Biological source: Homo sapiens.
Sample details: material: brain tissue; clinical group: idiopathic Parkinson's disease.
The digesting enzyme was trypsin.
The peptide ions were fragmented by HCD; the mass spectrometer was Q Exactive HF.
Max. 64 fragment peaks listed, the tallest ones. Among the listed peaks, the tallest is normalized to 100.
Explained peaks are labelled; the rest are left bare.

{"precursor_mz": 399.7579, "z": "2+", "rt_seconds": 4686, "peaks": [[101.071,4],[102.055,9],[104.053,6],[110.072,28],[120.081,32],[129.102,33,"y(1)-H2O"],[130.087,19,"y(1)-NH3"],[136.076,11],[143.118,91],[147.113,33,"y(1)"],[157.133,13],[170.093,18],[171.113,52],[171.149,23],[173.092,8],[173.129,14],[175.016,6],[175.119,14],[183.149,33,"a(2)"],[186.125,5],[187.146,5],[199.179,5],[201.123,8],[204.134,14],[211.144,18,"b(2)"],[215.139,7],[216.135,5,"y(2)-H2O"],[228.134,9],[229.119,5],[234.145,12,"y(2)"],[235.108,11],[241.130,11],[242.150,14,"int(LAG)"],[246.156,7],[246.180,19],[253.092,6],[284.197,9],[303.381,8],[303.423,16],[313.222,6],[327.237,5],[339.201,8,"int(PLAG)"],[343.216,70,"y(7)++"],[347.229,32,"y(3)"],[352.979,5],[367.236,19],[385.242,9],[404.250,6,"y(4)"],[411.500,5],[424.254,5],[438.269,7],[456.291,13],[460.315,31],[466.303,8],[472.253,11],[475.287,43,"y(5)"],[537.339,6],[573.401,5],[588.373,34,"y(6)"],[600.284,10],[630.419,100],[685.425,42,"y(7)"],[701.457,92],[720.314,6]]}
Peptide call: IPLAGLSK
Confidence in the match: 0.99
Next best: none found
Chemical formula: C37H67N9O10
Monoisotopic mass: 797.5011 Da
Precursor error: +0.2 ppm
Cleavages seen: 7 of 7
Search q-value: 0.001
Measured neutral mass: 797.501 Da